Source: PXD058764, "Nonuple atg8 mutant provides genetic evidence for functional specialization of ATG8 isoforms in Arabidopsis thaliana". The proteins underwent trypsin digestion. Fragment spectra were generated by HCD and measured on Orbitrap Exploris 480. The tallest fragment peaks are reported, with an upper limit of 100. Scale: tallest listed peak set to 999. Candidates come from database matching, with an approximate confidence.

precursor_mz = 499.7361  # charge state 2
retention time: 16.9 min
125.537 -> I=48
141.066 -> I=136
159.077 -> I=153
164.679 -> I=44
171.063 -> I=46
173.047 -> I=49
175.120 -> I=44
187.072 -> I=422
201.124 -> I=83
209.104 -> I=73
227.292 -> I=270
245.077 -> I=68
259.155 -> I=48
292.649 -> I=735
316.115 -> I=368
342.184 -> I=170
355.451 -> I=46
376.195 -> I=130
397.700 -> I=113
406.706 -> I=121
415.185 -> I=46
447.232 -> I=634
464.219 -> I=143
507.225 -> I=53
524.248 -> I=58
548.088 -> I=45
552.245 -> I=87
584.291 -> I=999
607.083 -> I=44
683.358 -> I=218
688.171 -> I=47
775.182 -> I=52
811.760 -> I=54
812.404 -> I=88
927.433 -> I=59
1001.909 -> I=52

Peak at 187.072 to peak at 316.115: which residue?
Observed 129.043, residue mass 129.043, matched to glutamate (E).

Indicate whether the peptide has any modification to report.
Nope.

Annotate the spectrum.
175.120 is y1 +R, 376.195 is y3 +NS, 447.232 is y4 +A, 584.291 is y5 +H, 292.649 is y5^2, 683.358 is y6 +V, 342.184 is y6^2, 812.404 is y7 +E, 406.706 is y7^2, 927.433 is y8 +D, 464.219 is y8^2, 187.072 is b2 +AD, 316.115 is b3 +E, 415.185 is b4 +V, 552.245 is b5 +H, 397.700 is y7-18^2, 159.077 is a2, 524.248 is a5, 209.104 is internal HA, 245.077 is internal DE

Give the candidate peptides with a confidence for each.
ADEVHANSR - very strong, 99%

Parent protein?
Phosphoenolpyruvate carboxylase 1 (PPC1, Q9MAH0), residues 339 to 347 (other genes whose proteins hold it: 1).

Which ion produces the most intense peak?
It is y5 at m/z 584.291: the last 5 residues (HANSR), charge 1+.

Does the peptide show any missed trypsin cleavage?
Zero.

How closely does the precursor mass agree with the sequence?
The deviation from the calculated m/z of 499.7361 is -0.1 ppm.